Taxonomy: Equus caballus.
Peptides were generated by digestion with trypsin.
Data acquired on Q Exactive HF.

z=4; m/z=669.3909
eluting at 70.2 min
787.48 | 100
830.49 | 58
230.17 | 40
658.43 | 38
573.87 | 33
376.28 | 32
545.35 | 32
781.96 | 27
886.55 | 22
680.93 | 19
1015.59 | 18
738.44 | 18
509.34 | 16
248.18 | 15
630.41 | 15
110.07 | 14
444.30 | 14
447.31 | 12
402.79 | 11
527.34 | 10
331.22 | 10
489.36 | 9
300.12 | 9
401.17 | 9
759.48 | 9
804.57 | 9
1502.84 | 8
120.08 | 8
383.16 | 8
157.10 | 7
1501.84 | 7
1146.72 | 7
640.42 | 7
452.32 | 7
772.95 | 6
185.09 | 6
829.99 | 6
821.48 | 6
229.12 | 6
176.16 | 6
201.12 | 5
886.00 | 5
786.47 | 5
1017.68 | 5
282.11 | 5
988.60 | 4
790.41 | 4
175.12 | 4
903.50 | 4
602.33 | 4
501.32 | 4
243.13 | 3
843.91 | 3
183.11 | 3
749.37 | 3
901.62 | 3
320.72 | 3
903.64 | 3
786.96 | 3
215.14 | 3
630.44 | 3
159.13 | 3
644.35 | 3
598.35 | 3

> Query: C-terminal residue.
Lysine, written K.

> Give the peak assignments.
internal PS-CO at 157.10, internal PS at 185.09, internal EV-CO at 201.12, internal IT at 215.14, internal EV at 229.12, whole tag at 230.17, internal LE at 243.13, internal PSD-H2O at 282.11, internal PSD at 300.12, b1+ at 331.22, y1+ at 376.28, internal PSDT at 401.17, y3++ at 402.79, b2+ at 444.30, y2+ at 447.31, y4++ at 452.32, y5++ at 509.34, b3-H2O+ at 527.34, b3+ at 545.35, y6++ at 573.87, y7++ at 630.41, a4+ at 630.44, b4-H2O+ at 640.42, b4+ at 658.43, y8++ at 680.93, y9++ at 738.44, a5+ at 759.48, y10-H2O++ at 772.95, y10++ at 781.96, b5+ at 787.48, y3+ at 804.57, y11-H2O++ at 821.48, y11++ at 830.49, y12-H2O++ at 886.00, b6+ at 886.55, y4+ at 903.64, b7+ at 1015.59, y5+ at 1017.68, y6+ at 1146.72

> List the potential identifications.
(tmt)-TITLEVEPSDTIENVK(tmt)AK(tmt)
ID confidence: 99%

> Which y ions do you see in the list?
y1, y2, y3, y4, y5, y6, y7, y8, y9, y10 and y11.

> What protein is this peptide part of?
Polyubiquitin-B (UBB, Q8MKD1), residues 12 to 29 (shared; other genes: 2).

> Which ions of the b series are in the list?
b1, b2, b3, b4, b5, b6 and b7.